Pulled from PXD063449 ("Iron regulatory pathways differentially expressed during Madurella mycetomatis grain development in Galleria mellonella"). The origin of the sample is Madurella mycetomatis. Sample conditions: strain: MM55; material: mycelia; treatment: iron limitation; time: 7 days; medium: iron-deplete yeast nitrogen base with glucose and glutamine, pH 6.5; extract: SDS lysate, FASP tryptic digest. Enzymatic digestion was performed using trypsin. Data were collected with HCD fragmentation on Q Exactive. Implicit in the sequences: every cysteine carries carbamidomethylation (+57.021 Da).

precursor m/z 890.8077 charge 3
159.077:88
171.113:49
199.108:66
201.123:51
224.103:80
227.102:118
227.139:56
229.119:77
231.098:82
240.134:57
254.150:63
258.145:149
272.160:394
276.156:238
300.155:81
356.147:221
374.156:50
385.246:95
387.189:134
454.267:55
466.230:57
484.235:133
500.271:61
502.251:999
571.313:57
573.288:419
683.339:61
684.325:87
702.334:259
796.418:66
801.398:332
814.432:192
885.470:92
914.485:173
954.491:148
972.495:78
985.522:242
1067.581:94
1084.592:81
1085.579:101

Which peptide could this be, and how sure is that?
TGLIDASGVASLLGTTEVAIVEAPEEK
Match confidence: 99%

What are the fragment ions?
502.251: y4
573.288: y5
272.160: b3
801.398: y7
702.334: y6
985.522: y9
276.156: y2
356.147: internal PEE
814.432: b9
914.485: y8
258.145: y2-H2O
954.491: b11-H2O
387.189: y3-H2O
484.235: y4-H2O
227.102: internal PE
1085.579: b12
385.246: b4
1067.581: b12-H2O
885.470: b10
159.077: b2
684.325: y6-H2O
231.098: internal TE
300.155: internal IDA
1084.592: y10
972.495: b11
229.119: internal ID
796.418: b9-H2O
199.108: internal PE-CO
254.150: b3-H2O
500.271: b5
571.313: b6
201.123: internal SL
171.113: internal GL

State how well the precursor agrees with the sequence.
Theoretical m/z 890.8076; mass error +0.1 ppm.

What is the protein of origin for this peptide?
Heat shock protein 60 (MMYC01_201385, A0A175WCI9), residues 533 to 559.